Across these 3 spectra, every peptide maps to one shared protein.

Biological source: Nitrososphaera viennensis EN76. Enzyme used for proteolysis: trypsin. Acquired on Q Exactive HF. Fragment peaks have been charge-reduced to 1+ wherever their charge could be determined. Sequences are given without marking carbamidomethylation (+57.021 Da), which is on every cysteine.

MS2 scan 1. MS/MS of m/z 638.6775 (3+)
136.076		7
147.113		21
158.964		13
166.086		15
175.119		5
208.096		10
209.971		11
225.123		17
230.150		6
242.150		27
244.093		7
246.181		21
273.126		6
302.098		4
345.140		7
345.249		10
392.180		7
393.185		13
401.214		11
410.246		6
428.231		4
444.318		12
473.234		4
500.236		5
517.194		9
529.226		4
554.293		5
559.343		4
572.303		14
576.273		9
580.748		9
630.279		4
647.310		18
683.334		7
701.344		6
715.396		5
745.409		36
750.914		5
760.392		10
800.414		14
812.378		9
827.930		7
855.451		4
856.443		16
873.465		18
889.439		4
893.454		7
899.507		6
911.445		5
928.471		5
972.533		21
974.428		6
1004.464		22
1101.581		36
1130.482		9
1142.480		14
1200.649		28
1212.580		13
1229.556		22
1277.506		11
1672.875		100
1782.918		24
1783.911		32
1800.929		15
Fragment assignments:
- 1672.875: y16
- 1101.581: y10
- 745.409: y7
- 1783.911: y17-NH3
- 1200.649: y11
- 242.150: b2
- 1782.918: y17-H2O
- 147.113: y1
- 972.533: y9
- 246.181: y2
- 873.465: y8
- 225.123: b2-NH3
- 856.443: y8-NH3
- 1800.929: y17
- 444.318: y4
- 345.249: y3
- 827.930: y16-H2O^2
- 345.140: int. GDAT
- 244.093: int. GDA
- 230.150: int. TK
- 715.396: y13^2
- 750.914: y14^2
- 428.231: y8-H2O^2
- 559.343: y5
- 302.098: int. GED
- 855.451: y8-H2O
Matches: {"IQGDATKVEVQGEDVVVK": "99%"}

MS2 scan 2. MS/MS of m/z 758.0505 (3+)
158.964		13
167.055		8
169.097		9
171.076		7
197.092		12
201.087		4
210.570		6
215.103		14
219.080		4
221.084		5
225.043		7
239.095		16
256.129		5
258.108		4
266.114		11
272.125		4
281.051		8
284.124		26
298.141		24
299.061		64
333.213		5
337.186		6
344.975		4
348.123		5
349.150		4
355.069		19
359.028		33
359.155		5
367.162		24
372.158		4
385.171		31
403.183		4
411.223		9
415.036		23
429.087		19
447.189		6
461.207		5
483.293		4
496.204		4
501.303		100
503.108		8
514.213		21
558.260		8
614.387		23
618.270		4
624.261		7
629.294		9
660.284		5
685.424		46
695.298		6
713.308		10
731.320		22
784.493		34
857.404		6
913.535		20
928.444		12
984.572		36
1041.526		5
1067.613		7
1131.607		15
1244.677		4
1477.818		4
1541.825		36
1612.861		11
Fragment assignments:
- 501.303: y5
- 685.424: y7
- 984.572: y10
- 1541.825: y15
- 784.493: y8
- 385.171: b4-H2O
- 284.124: b3-H2O
- 298.141: int. PAE
- 614.387: y6
- 731.320: b7
- 514.213: b5-H2O
- 913.535: y9
- 1131.607: y11
- 215.103: b2
- 197.092: b2-H2O
- 1612.861: y16
- 713.308: b7-H2O
- 411.223: int. PAEI
- 629.294: int. PAEIM[+15.9949]A
- 169.097: int. AP
- 558.260: int. PAEIM[+15.9949]
- 1067.613: y11-CH4SO
- 447.189: int. M[+15.9949]AEV
- 256.129: int. PAS
- 461.207: int. AEIM[+15.9949]
- 333.213: y3
- 660.284: b6
- 348.123: int. M[+15.9949]AE
- 359.155: int. TEQ
- 1477.818: y15-CH4SO
- 258.108: int. EQ
- 219.080: int. M[+15.9949]A
- 483.293: y5-H2O
- 403.183: b4
- 201.087: int. AE
Matches: {"[+42.0106]-ATSTEQAPAEIM[+15.9949]AEVAIPASVK": "99%"}

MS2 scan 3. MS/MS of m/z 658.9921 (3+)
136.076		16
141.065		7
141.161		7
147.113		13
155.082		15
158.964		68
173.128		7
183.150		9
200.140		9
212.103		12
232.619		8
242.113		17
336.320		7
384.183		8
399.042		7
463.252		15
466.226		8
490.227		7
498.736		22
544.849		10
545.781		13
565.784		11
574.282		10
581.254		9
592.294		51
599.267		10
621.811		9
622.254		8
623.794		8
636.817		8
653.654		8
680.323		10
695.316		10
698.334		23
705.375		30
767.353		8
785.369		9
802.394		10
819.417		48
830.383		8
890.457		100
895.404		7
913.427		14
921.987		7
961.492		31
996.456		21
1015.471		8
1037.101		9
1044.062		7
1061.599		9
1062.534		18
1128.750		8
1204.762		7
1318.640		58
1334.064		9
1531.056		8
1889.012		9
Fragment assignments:
- 890.457: y8
- 592.294: y5
- 819.417: y7
- 961.492: y9
- 705.375: y6
- 698.334: b7
- 996.456: b10-H2O
- 1062.534: y10
- 242.113: b3
- 155.082: b2
- 463.252: y4
- 913.427: b9
- 147.113: y1
- 574.282: y5-H2O
- 599.267: b6
- 802.394: y7-NH3
- 680.323: b7-H2O
- 581.254: b6-H2O
- 785.369: b8
- 466.226: b5-H2O
- 767.353: b8-H2O
- 895.404: b9-H2O
Matches: {"GPSLEDVSQTAANIEQSTK": "99%"}

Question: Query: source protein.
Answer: Large ribosomal subunit protein uL6 (rpl6p, A0A060HGG4).

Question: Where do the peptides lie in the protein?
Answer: ATSTEQAPAEIMAEVAIPASVK (2-23), IQGDATKVEVQGEDVVVK (129-146), GPSLEDVSQTAANIEQSTK (147-165).

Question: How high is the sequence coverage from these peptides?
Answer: 32% coverage, from 59 of 187 residues.